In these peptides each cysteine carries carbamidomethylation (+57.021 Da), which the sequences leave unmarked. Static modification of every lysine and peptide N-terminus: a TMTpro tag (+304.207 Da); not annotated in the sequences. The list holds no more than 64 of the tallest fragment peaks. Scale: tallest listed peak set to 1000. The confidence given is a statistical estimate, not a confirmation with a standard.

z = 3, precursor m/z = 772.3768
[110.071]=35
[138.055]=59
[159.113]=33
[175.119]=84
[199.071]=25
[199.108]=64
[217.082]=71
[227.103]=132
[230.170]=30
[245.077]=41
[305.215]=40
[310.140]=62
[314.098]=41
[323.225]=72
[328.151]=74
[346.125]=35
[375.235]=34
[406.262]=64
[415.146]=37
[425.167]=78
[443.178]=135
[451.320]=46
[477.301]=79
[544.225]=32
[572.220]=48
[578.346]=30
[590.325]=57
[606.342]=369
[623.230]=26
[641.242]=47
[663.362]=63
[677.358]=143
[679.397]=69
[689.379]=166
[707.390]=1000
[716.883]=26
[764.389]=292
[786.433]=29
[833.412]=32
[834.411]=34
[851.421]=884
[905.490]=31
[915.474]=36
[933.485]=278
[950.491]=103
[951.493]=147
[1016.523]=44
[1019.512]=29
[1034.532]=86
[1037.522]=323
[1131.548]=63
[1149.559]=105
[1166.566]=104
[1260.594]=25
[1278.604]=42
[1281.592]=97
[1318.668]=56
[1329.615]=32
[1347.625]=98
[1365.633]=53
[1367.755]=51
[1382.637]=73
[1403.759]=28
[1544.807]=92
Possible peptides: {"TAETPETDESVSSSNTSLR": 0.99}
Modifications: only the fixed ones
Chemical formula: C87[13C]7H156N24[15N]2O41
Theoretical neutral mass: 2314.1097 Da
Error: -0.5 ppm
Bond coverage: 15 of 18
Order not fixed by the main ion series: P5-E6, N15-T16, S17-L18
Assigned peaks: [(175.119, "y1"), (199.071, "int. TD-18"), (199.108, "int. TP"), (217.082, "int. TD"), (227.103, "int. PE"), (245.077, "int. DE"), (305.215, "whole tag"), (310.140, "int. ETP-18"), (328.151, "int. ETP"), (346.125, "int. ETD"), (375.235, "y3"), (406.262, "b1"), (443.178, "int. PETD"), (477.301, "b2"), (572.220, "int. PETDE"), (578.346, "a3"), (590.325, "y5"), (606.342, "b3"), (677.358, "y6"), (679.397, "a4"), (689.379, "b4-18"), (707.390, "b4"), (764.389, "y7"), (786.433, "b5-18"), (833.412, "y8-18"), (834.411, "y8-18 iso1"), (851.421, "y8"), (905.490, "a6"), (915.474, "b6-18"), (933.485, "b6"), (950.491, "y9"), (1016.523, "b7-18"), (1019.512, "y10-18"), (1034.532, "b7"), (1037.522, "y10"), (1131.548, "b8-18"), (1149.559, "b8"), (1166.566, "y11"), (1260.594, "b9-18"), (1278.604, "b9"), (1281.592, "y12"), (1347.625, "b10-18"), (1365.633, "b10"), (1382.637, "y13")]

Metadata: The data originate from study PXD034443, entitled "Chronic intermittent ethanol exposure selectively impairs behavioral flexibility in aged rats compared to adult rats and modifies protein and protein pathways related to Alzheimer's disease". Species of origin: Rattus norvegicus. Recorded for this sample: material: hippocampus; time: young adult (8 weeks old at start); tmt mix: ethanol gavage and water gavage rats; fraction: 1. The digestion used trypsin. Acquisition was done on Q Exactive HF.